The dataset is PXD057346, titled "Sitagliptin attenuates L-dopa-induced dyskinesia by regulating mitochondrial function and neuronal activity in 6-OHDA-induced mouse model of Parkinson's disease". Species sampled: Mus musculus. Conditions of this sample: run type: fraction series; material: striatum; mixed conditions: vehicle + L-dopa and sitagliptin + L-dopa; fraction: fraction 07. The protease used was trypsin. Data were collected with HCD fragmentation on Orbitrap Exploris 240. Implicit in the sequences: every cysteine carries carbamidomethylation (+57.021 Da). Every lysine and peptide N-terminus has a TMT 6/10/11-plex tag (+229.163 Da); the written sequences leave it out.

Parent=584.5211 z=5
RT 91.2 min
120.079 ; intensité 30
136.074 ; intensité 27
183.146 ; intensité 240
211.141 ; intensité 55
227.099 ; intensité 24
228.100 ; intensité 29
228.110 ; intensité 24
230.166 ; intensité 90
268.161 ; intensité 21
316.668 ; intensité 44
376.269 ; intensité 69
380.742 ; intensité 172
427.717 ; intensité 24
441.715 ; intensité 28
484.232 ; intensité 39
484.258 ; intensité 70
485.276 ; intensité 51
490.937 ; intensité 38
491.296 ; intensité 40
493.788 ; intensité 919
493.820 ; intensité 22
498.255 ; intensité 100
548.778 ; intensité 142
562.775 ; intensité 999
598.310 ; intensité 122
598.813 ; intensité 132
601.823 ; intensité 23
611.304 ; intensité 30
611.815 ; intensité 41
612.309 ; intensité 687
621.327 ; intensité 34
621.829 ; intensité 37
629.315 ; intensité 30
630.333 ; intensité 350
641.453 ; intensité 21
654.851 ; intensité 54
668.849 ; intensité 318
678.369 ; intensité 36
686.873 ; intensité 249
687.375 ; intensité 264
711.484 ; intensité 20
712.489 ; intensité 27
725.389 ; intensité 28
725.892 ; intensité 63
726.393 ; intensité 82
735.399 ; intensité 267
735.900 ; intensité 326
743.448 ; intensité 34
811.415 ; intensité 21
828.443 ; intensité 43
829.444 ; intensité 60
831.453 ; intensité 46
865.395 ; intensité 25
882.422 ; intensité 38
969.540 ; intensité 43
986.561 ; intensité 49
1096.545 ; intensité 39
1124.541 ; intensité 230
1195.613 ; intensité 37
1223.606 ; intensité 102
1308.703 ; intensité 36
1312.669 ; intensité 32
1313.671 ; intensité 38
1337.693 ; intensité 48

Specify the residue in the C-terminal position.
Lysine (K)

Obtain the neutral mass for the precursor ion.
It is 2917.569 Da, since (m/z − 1.00728) × 5 gives that value.

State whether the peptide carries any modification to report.
None to report.

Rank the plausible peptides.
MRDSYIEVLLPLGTDPELRDK, 0.99

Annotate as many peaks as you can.
y1 +K = 376.269, y2 +D = 491.296, y4^2 +LR = 380.742, y6 +PE = 986.561, y6^2 = 493.788, y8^2 +TD = 601.823, y9^2 +G = 630.333, y10^2 +L = 686.873, y11^2 +P = 735.399, b3^2 +MRD = 316.668, b5 +SY = 882.422, b5^2 = 441.715, b6^2 +I = 498.255, b7 +E = 1124.541, b7^2 = 562.775, b8 +V = 1223.606, b8^2 = 612.309, b9^2 +L = 668.849, b10^2 +L = 725.389, y4-NH3 = 743.448, y6-NH3 = 969.540, y6-NH3^2 = 485.276, y9-H2O^2 = 621.327, y11-H2O^2 = 726.393, b5-NH3 = 865.395, a7 = 1096.545, a8 = 1195.613, internal LP-CO = 183.146, internal LP = 211.141, internal PE = 227.099, internal PLG = 268.161, internal PLGTD = 484.232, internal PELRD = 611.304, imm. Y = 136.074, whole tag = 230.166, y9-H2O^2 isotope = 621.829, y10^2 isotope = 687.375, y11^2 isotope = 735.900